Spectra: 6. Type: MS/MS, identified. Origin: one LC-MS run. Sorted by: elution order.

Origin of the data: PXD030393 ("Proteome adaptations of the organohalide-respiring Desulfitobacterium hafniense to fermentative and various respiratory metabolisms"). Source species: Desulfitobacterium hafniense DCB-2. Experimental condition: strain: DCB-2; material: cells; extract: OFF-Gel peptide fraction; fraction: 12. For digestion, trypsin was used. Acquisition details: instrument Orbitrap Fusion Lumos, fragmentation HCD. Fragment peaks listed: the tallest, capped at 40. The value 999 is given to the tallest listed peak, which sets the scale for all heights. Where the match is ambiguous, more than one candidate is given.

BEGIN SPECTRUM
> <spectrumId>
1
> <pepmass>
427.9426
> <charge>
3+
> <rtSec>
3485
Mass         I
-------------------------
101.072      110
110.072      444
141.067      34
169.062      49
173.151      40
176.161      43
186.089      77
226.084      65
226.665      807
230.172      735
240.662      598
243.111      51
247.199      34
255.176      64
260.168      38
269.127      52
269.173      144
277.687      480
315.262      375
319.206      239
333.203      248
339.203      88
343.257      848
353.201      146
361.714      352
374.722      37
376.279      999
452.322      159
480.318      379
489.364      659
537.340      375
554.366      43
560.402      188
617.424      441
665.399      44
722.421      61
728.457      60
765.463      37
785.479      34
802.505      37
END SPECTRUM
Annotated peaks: 376.28 y1; 343.26 b1; 230.17 tag ion; 489.36 y2; 240.66 b2 2+; 110.07 H immonium; 617.42 y4; 480.32 b2; 537.34 b3; 315.26 a1; 361.71 b5 2+; 333.20 b4 2+; 560.40 y3; 452.32 a2; 353.20 b5-NH3 2+; 269.17 b3 2+; 101.07 Q immonium; 186.09 internal GQ; 722.42 b5; 728.46 y5-NH3; 243.11 internal GQG; 665.40 b4; 260.17 b3-H2O 2+; 802.51 y6; 785.48 y6-NH3
Match: (+229.16)-LHGQGALK(+229.16) [99%]
Modified residues: a TMT 6/10/11-plex tag on the N-terminus and a TMT 6/10/11-plex tag on K8
Molecular formula: C52[13C]8H102N14[15N]2O14
Taxon: Desulfitobacterium hafniense
Order taken from the database: none

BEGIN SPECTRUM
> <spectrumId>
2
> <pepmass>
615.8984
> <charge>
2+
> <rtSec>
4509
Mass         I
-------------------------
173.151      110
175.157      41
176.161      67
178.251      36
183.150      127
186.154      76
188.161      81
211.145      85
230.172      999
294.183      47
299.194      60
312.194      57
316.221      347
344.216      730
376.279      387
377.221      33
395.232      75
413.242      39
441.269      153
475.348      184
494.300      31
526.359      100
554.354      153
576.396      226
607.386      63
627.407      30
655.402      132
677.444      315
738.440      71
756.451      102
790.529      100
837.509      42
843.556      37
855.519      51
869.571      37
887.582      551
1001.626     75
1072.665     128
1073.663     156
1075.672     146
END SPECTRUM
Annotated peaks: 230.17 tag ion; 344.22 b1; 887.58 y6; 376.28 y1; 316.22 a1; 677.44 y4; 576.40 y3; 475.35 y2; 554.35 b3; 441.27 b2; 655.40 b4; 183.15 internal PL-CO; 756.45 b5; 790.53 y5; 526.36 a3; 211.15 internal PL; 738.44 b5-H2O; 607.39 precursor-NH3 2+; 312.19 internal PLT; 855.52 b6; 294.18 internal PLT-H2O; 837.51 b6-H2O; 413.24 internal PLTT; 869.57 y6-H2O; 627.41 a4
Match: (+229.16)-NPLTTVK(+229.16) [99%]
Modified residues: a TMT 6/10/11-plex tag on the N-terminus and a TMT 6/10/11-plex tag on K7
Molecular formula: C50[13C]8H101N11[15N]2O15
Taxon: Desulfitobacterium hafniense
Order taken from the database: none

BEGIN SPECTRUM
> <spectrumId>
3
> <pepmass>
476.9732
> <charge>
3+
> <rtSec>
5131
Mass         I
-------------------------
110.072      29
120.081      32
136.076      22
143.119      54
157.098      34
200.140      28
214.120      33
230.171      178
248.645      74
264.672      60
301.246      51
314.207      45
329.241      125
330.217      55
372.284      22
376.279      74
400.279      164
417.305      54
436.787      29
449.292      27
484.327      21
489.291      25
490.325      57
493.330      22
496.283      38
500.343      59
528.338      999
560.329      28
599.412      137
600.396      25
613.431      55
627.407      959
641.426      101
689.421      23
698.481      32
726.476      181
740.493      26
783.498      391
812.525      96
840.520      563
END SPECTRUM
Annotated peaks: 528.34 b4; 230.17 tag ion; 400.28 b2; 641.43 b5; 376.28 y1; 500.34 a4; 490.33 y2; 613.43 a5; 740.49 b6; 689.42 y4; 372.28 a2
Match: (+229.16)-GLAGLVAQNK(+229.16) [99%]
Modified residues: a TMT 6/10/11-plex tag on the N-terminus and a TMT 6/10/11-plex tag on K10
Molecular formula: C58[13C]8H115N15[15N]2O17
Taxon: Desulfitobacterium hafniense
Order taken from the database: G1-L2, A3-G4, A7-Q8

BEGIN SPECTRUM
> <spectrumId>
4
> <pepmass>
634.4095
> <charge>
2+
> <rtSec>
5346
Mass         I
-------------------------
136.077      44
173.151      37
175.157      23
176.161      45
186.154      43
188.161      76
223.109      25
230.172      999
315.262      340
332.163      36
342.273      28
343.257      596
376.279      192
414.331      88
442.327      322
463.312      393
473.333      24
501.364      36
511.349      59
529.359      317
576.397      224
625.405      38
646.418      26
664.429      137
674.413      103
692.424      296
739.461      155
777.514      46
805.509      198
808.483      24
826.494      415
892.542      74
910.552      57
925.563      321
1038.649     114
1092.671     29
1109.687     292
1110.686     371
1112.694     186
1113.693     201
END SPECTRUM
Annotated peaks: 230.17 tag ion; 343.26 b1; 826.49 y5; 463.31 y2; 315.26 a1; 442.33 b2; 925.56 y6; 529.36 b3; 692.42 b4; 576.40 y3; 805.51 b5; 376.28 y1; 739.46 y4; 664.43 a4; 674.41 b4-H2O; 414.33 a2; 892.54 b6; 511.35 b3-H2O; 777.51 a5; 136.08 Y immonium; 625.41 precursor-H2O 2+; 501.36 a3; 808.48 y5-H2O
Match: (+229.16)-LVSYISK(+229.16) [99%]
Modified residues: a TMT 6/10/11-plex tag on the N-terminus and a TMT 6/10/11-plex tag on K7
Molecular formula: C54[13C]8H104N10[15N]2O15
Taxon: Desulfitobacterium hafniense
Order taken from the database: none

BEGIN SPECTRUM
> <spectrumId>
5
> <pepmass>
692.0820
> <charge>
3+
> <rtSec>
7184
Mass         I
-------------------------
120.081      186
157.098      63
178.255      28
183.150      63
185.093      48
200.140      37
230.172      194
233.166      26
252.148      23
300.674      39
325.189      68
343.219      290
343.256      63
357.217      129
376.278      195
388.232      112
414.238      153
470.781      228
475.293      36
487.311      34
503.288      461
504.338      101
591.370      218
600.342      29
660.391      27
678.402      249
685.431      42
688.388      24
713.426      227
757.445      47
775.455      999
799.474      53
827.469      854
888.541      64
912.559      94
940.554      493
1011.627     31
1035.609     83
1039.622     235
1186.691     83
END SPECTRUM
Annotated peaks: 775.46 y5; 827.47 b5; 940.55 b6; 503.29 b2; 678.40 y4; 1039.62 b7; 713.43 b4; 591.37 y3; 376.28 y1; 230.17 tag ion; 120.08 F immonium; 388.23 y5 2+; 504.34 y2; 912.56 a6; 1186.69 b8; 1035.61 y7; 325.19 internal PIN; 888.54 y6; 157.10 internal PS-CO; 343.26 b1; 799.47 a5; 185.09 internal PS; 757.45 y5-H2O; 685.43 a4; 475.29 a2; 487.31 y2-NH3; 1011.63 a7; 600.34 b3; 660.39 y4-H2O
Match: (+229.16)-LC(+57.02)PINLVFLPSSQK(+229.16) [99%]
Modified residues: a TMT 6/10/11-plex tag on the N-terminus, carbamidomethylation on C2 and a TMT 6/10/11-plex tag on K14
Molecular formula: C90[13C]8H162N20[15N]2O24S
Taxon: Desulfitobacterium hafniense
Order taken from the database: none

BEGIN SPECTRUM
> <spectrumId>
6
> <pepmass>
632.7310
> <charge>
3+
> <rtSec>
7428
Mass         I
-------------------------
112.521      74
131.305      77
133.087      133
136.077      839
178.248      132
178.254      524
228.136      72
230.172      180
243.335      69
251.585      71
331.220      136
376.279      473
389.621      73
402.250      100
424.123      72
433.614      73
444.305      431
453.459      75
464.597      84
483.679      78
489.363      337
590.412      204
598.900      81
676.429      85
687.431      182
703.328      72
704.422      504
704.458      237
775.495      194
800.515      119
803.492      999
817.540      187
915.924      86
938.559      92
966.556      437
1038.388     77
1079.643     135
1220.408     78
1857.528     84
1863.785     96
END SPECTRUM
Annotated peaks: 803.49 b5; 136.08 Y immonium; 704.42 b4; 376.28 y1; 966.56 b6; 444.31 b2; 489.36 y2; 704.46 y4; 590.41 y3; 775.50 a5; 817.54 y5; 687.43 y4-NH3; 230.17 tag ion; 331.22 b1; 1079.64 b7; 800.52 y5-NH3; 938.56 a6; 676.43 a4; 228.14 internal LN
Match: (+229.16)-TLPYVYLLNTLK(+229.16) [99%]
Modified residues: a TMT 6/10/11-plex tag on the N-terminus and a TMT 6/10/11-plex tag on K12
Molecular formula: C86[13C]8H152N16[15N]2O22
Taxon: Desulfitobacterium hafniense
Order taken from the database: P3-Y4